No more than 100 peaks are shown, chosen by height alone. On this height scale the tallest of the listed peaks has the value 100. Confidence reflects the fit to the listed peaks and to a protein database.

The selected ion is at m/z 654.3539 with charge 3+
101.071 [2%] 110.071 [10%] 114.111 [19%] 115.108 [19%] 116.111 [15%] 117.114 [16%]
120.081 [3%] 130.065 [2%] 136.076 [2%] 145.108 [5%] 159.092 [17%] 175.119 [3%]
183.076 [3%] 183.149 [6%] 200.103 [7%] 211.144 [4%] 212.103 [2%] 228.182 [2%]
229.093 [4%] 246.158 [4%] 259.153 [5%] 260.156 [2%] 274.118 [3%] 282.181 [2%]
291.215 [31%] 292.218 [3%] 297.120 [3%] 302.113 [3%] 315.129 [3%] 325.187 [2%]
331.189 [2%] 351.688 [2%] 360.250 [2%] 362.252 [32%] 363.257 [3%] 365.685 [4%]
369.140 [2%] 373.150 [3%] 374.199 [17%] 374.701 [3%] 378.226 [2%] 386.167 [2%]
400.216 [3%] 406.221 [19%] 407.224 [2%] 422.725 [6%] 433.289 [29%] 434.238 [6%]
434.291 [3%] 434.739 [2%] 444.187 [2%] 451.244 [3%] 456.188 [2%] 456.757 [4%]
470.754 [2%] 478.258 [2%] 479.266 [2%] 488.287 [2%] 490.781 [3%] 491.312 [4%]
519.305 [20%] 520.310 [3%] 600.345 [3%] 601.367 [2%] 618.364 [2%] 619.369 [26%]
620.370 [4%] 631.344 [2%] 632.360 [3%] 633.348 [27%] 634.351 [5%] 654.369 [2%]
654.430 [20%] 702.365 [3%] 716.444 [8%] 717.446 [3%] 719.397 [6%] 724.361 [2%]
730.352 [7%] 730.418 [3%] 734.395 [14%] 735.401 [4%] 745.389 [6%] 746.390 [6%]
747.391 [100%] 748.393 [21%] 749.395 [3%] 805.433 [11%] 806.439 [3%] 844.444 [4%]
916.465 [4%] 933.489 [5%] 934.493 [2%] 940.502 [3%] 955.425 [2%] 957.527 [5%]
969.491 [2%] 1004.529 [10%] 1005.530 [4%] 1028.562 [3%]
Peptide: [iTRAQ4plex]-NFINNPLAQADWAAK[iTRAQ4plex]
Match confidence: almost certain, 99%
Modifications: an iTRAQ 4-plex tag on the N-terminus and an iTRAQ 4-plex tag on K15; Formula: C84[13C]6H137N23[15N]2O24; Error: -0.6 ppm; Matched intensity: 76%; Backbone bonds with an ion: 14 of 14; Protein: Myosin-9 (Myh9, Q8VDD5); Residues: 15-29
Annotated peaks:
101.07 imm Q
114.11 tag reporter
115.11 tag reporter
116.11 tag reporter
117.11 tag reporter
120.08 imm F
145.11 cleaved tag
159.09 imm W
183.15 int. PL-CO
200.10 int. AQ
211.14 int. PL
212.10 int. NP
229.09 int. NN
259.15 b1
274.12 int. DW-CO
282.18 int. PLA
291.22 y1
292.22 y1 M+1
302.11 int. DW
315.13 int. QAD
325.19 int. NPL
362.25 y2
363.26 y2 M+1
373.15 int. ADW
378.23 a2
386.17 int. AQAD
406.22 b2
407.22 b2 M+1
433.29 y3
434.29 y3 M+1
444.19 int. ADWA
491.31 a3
519.31 b3
520.31 b3 M+1
619.37 y4
620.37 y4 M+1
633.35 b4
634.35 b4 M+1
719.40 a5
734.40 y5
735.40 y5 M+1
747.39 b5
748.39 b5 M+1
749.40 b5 M+2
805.43 y6
806.44 y6 M+1
844.44 b6
916.47 y7-NH3
933.49 y7
934.49 y7 M+1
940.50 b7-NH3
957.53 b7
1004.53 y8
1005.53 y8 M+1
1028.56 b8

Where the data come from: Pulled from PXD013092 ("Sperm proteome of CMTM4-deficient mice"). Derived from Mus musculus. Recorded for this sample: material: sperm; itraq mix: Cmtm4 knockout and wild type. Enzyme: trypsin. What were the spectra measured on? Q Exactive.